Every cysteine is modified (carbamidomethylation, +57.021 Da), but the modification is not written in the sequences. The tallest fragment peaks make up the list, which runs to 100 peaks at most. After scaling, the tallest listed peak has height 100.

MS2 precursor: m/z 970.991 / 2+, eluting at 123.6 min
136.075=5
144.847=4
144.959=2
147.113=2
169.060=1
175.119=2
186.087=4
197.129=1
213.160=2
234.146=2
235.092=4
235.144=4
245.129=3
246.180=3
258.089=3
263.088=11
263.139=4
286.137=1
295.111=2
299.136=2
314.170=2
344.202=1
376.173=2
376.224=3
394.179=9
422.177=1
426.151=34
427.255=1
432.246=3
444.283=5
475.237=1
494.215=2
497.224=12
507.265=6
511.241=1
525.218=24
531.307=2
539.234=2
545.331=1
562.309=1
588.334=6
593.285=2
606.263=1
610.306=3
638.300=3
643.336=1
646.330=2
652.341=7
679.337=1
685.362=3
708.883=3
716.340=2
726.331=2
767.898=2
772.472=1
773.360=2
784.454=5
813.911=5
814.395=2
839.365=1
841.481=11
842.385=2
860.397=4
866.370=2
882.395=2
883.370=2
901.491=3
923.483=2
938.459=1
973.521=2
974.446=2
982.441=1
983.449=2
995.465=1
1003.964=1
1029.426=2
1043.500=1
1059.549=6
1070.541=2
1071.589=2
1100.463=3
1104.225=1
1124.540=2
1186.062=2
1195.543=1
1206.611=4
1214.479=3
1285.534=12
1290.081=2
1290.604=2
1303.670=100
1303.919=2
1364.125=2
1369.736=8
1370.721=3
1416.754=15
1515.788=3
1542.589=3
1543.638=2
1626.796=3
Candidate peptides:
* MMYVIPFSMGPVGSPLSK, near certain, 99%
Modified residues: none
Theoretical neutral mass: 1939.9610 Da
Bonds covered: 13 of 17
Measured neutral mass: 1939.967 Da
Explained peaks: y13 at 1303.670, b3 at 426.151, b4 at 525.218, y14 at 1416.754, a4 at 497.224, b2 at 263.088, y9 at 841.481, MYV internal at 394.179, y13++ at 652.341, MYVI internal at 507.265, y11 at 1059.549, y6 at 588.334, Imm-Y at 136.075, y4 at 444.283, y8 at 784.454, YV internal at 263.139, y12 at 1206.611, a2 at 235.092, YV-CO internal at 235.144, b5 at 638.300, a5 at 610.306, y14++ at 708.883, PF internal at 245.129, YVI internal at 376.224, MY internal at 295.111, y2 at 234.146, y1 at 147.113, y5 at 531.307, VI internal at 213.160, y4-NH3 at 427.255, PV internal at 197.129, y13-H2O++ at 643.336

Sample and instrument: The peptides come from proteins digested with trypsin. The mass spectrometer used was Q Exactive HF, with HCD as the fragmentation method.